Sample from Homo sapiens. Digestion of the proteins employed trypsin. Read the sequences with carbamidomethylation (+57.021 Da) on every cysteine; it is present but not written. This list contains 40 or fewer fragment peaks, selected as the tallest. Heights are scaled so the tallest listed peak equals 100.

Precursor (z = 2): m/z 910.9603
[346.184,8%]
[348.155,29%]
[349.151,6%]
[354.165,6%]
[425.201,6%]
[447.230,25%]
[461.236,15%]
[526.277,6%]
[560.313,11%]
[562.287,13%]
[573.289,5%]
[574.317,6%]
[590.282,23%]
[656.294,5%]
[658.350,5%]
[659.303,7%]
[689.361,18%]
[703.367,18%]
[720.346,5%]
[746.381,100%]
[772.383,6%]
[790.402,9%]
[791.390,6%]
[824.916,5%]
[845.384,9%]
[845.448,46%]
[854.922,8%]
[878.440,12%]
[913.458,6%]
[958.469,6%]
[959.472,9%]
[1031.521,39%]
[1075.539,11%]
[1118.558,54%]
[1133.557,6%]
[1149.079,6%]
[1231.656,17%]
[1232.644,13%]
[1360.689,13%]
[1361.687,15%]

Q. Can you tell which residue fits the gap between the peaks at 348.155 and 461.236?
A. The step is 113.081; leucine or isoleucine (L/I) has residue mass 113.084 and matches it.

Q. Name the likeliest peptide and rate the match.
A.
- AFELELSWVGELTNGR: 0.99

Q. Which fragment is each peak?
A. 346.184 (y3), 348.155 (b3), 447.230 (y4), 461.236 (b4), 560.313 (y5), 562.287 (a5), 590.282 (b5), 689.361 (y6), 703.367 (b6), 746.381 (y7), 772.383 (b7-H2O), 790.402 (b7), 845.448 (y8), 958.469 (b8-H2O), 1031.521 (y9), 1075.539 (b9), 1118.558 (y10), 1231.656 (y11), 1360.689 (y12), 1361.687 (y12 M+1)

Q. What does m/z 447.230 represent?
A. The identity of the m/z 447.230 peak is y4: the last 4 residues (TNGR), charge 1+.

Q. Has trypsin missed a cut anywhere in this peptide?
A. Count: 0.

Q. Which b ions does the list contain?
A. b3, b4, b5, b6, b7 and b9.